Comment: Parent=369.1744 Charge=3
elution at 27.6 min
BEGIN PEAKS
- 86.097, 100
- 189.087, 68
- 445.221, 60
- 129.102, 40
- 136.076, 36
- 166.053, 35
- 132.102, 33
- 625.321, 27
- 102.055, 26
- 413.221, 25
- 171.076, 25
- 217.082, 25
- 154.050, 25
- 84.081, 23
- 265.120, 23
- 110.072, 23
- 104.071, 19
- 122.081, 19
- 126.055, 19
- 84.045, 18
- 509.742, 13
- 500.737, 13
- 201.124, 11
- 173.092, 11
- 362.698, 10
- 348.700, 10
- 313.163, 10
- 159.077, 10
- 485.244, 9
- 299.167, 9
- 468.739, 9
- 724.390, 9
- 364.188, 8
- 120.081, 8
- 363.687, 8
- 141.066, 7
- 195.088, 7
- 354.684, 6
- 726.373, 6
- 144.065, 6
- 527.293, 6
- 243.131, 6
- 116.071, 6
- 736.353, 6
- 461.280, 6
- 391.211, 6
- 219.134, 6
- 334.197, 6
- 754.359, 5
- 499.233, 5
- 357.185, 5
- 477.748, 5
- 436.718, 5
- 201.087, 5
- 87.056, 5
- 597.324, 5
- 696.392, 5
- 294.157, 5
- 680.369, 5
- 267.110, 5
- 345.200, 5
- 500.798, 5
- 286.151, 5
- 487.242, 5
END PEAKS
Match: SEYARPHVM[+15.9949]
Confidence in the match: 0.90
Other possibilities: SEYTRSYVT - 0.05
The fragments do not clearly separate these candidates.
Molecular formula: C47H72N14O15S; Explained intensity: 41%; Observed mass: 1104.501 Da
What each peak is for the first candidate: 166.053 y1 | 265.120 y2 | 499.233 y4 | 726.373 y6 | 363.687 y6^2 | 445.221 y7^2 | 509.742 y8^2 | 217.082 b2 | 201.124 y2-64 | 413.221 y7-64^2 | 500.737 y8-18^2 | 189.087 a2 | 391.211 YAR internal | 84.045 imm. E-18 | 102.055 imm. E | 110.072 imm. H | 136.076 imm. Y

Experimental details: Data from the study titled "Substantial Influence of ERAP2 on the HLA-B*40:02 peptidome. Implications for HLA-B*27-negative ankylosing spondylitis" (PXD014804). In terms of species, the sample is from Homo sapiens. Digestion: none; peptides measured without protease treatment. The measurements used Q Exactive as the mass spectrometer and HCD for fragmentation.